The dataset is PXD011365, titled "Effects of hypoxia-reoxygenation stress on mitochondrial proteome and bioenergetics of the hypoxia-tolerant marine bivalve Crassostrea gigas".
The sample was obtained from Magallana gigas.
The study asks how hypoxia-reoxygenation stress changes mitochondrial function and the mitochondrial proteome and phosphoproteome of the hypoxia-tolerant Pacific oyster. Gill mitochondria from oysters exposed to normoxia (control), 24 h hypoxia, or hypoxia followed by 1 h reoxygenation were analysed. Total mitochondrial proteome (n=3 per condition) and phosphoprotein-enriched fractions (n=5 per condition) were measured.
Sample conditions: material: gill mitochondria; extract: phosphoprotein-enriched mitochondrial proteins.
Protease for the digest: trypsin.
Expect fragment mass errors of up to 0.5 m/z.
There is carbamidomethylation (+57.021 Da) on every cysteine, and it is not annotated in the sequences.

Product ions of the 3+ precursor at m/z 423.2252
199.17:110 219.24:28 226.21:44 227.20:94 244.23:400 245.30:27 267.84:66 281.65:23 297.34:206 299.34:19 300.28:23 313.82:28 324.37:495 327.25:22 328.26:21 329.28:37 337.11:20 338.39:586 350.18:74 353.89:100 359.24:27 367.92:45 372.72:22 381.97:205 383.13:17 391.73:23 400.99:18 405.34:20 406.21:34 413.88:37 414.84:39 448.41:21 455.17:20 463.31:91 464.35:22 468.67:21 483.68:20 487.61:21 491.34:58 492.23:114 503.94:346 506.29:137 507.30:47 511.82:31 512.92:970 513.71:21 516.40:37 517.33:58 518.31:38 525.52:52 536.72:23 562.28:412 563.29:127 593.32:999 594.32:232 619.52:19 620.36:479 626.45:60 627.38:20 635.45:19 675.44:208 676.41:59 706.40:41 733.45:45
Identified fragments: 226.21 (y2-H2O), 227.20 (y2-NH3), 244.23 (y2), 297.34 (y5^2), 338.39 (b5^2), 353.89 (y6^2), 359.24 (y3), 381.97 (b6^2), 503.94 (b8-H2O^2), 506.29 (y4), 507.30 (y4 iso1), 512.92 (b8^2), 562.28 (b4), 563.29 (b4 iso1), 593.32 (y5), 594.32 (y5 iso1), 675.44 (b5), 676.41 (b5 iso1), 706.40 (y6)
Best match: YREIISFDPK
Assignment confidence: 0.90
Modifications: none | Matched intensity: 67% | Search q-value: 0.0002